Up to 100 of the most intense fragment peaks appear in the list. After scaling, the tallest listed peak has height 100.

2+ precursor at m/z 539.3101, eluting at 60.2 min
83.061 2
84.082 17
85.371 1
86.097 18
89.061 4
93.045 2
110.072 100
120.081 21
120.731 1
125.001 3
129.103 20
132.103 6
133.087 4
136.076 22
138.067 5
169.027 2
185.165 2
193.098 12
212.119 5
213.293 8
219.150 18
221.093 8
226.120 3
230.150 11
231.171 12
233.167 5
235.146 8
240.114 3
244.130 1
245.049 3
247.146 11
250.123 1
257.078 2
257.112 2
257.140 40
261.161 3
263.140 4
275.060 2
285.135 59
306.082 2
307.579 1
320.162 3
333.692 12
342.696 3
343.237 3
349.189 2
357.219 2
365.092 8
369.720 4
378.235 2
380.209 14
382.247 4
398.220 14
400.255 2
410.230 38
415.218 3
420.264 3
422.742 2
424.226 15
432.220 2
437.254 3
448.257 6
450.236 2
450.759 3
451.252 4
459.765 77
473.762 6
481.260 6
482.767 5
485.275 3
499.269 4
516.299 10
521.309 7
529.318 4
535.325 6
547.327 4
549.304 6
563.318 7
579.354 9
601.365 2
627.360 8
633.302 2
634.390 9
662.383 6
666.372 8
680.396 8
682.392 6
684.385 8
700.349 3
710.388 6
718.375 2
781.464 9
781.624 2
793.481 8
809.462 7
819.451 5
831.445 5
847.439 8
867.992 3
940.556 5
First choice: HFITKGYVI
Est. probability: 99%
Mods: none
Molecular formula: C53H80N12O12
Error: +3.5 ppm
Cleavages seen: 8 of 8
Protein match: Transmembrane protein 70, mitochondrial (TMEM70, Q9BUB7)
Location: 160-168
Taxon: Homo sapiens
Precursor neutral mass: 1076.606 Da
Identified fragments: 132.10 y1; 231.17 y2; 451.25 y4; 579.35 y5; 680.40 y6; 793.48 y7; 940.56 y8; 285.14 b2; 398.22 b3; 499.27 b4; 627.36 b5; 684.39 b6; 342.70 b6^2; 847.44 b7; 424.23 b7^2; 473.76 b8^2; 662.38 y6-H2O; 380.21 b3-H2O; 481.26 b4-H2O; 666.37 b6-H2O; 333.69 b6-H2O^2; 415.22 b7-H2O^2; 257.14 a2; 819.45 a7; 193.10 internal GY-CO; 221.09 internal GY; 230.15 internal TK; 233.17 internal FI-CO; 235.15 internal YV-CO; 261.16 internal FI; 263.14 internal YV; 320.16 internal GYV; 343.24 internal ITK; 349.19 internal KGY; 400.26 internal ITKG; 448.26 internal KGYV; 450.24 internal TKGY; 84.08 immonium K-NH3; 86.10 immonium L/I; 110.07 immonium H; 120.08 immonium F; 136.08 immonium Y

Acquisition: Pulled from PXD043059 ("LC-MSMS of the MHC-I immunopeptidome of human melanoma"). Organism: Homo sapiens. Recorded for this sample: extract: MHC class I immunoprecipitated peptides. The workflow contained no protease digestion step. Which instrument? orbitrap.